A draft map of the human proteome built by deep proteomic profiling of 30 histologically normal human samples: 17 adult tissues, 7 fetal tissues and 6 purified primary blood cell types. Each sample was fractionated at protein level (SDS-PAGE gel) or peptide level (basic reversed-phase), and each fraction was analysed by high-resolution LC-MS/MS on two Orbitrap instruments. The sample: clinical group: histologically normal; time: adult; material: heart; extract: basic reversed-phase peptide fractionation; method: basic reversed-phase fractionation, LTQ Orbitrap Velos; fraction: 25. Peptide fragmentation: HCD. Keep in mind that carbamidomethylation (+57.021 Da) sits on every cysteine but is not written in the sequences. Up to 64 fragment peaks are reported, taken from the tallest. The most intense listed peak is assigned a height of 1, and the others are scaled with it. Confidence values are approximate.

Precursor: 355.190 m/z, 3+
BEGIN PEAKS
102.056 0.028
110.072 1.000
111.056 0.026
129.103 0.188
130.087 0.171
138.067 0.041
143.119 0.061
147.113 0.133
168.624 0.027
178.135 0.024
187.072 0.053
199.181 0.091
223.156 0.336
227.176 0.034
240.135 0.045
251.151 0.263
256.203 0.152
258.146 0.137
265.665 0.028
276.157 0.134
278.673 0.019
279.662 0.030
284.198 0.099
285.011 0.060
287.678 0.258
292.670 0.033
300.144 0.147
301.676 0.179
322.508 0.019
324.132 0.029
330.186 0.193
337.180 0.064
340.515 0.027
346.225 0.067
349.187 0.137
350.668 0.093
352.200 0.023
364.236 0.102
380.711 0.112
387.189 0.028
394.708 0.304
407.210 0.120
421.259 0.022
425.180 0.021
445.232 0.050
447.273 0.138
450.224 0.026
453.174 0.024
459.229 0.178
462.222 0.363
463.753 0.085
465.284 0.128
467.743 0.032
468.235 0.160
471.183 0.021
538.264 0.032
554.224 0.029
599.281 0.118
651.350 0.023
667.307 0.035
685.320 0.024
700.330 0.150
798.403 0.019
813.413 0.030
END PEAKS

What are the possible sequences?
HIITHGEEK
Confidence in the match: confident, 99%

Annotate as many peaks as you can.
102.056 imm E | 110.072 imm H | 129.103 y1-H2O | 130.087 y1-NH3 | 147.113 y1 | 187.072 int GE | 199.181 int II-CO | 223.156 a2 | 227.176 int II | 251.151 b2 | 258.146 y2-H2O | 276.157 y2 | 292.670 b5-H2O²⁺ | 300.144 y5²⁺ | 301.676 b5²⁺ | 324.132 int HGE | 330.186 b6²⁺ | 346.225 b3-H2O | 349.187 precursor-H2O³⁺ | 350.668 y6²⁺ | 352.200 int ITH | 364.236 b3 | 387.189 y3-H2O | 394.708 b7²⁺ | 407.210 y7²⁺ | 425.180 int THGE | 447.273 b4-H2O | 450.224 b8-H2O²⁺ | 453.174 int HGEE | 459.229 b8²⁺ | 462.222 y4 | 463.753 y8²⁺ | 465.284 b4 | 599.281 y5 | 700.330 y6 | 813.413 y7